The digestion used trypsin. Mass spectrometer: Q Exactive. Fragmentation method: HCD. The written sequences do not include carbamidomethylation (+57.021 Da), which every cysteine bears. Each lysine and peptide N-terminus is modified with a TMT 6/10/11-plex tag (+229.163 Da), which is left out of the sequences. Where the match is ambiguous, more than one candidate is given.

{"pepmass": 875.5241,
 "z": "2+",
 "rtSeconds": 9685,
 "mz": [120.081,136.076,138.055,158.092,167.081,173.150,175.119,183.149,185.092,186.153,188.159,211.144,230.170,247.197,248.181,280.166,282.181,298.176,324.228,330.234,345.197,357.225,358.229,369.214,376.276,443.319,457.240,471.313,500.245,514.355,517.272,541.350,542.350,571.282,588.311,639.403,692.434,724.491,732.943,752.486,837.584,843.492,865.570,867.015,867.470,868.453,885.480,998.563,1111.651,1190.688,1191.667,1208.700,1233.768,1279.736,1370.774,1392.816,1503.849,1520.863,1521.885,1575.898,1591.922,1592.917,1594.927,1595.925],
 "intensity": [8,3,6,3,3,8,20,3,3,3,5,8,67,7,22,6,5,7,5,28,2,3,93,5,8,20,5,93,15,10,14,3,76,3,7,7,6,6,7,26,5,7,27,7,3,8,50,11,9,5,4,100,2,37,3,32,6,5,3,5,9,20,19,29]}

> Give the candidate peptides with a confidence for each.
QLAPLLPSLAPSSAR, probability 99%

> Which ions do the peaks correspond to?
y1-NH3	158.09
int. PS-H2O	167.08
y1	175.12
int. PL-CO	183.15
int. PS	185.09
int. PL	211.14
whole tag	230.17
int. LPS-H2O	280.17
int. LAP	282.18
int. LPS	298.18
int. PLL	324.23
a1	330.23
b1	358.23
int. PSLA	369.21
a2	443.32
b2	471.31
y5-NH3	500.25
a3	514.36
y5	517.27
b3	542.35
y6-NH3	571.28
y6	588.31
b4	639.40
a5	724.49
b5	752.49
b6	865.57
parent-NH3(2+)	867.02
y9-H2O	867.47
y9-NH3	868.45
y9	885.48
y10	998.56
y11	1111.65
y12-H2O	1190.69
y12-NH3	1191.67
y12	1208.70
b10	1233.77
y13	1279.74
y14	1392.82

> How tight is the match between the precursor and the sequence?
The calculated m/z comes out at 875.5249, for an error of -0.9 ppm.

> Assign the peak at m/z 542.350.
m/z 542.350 is identified as b3, representing the first 3 residues (QLA), charge 1+.

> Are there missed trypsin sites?
No missed cleavages.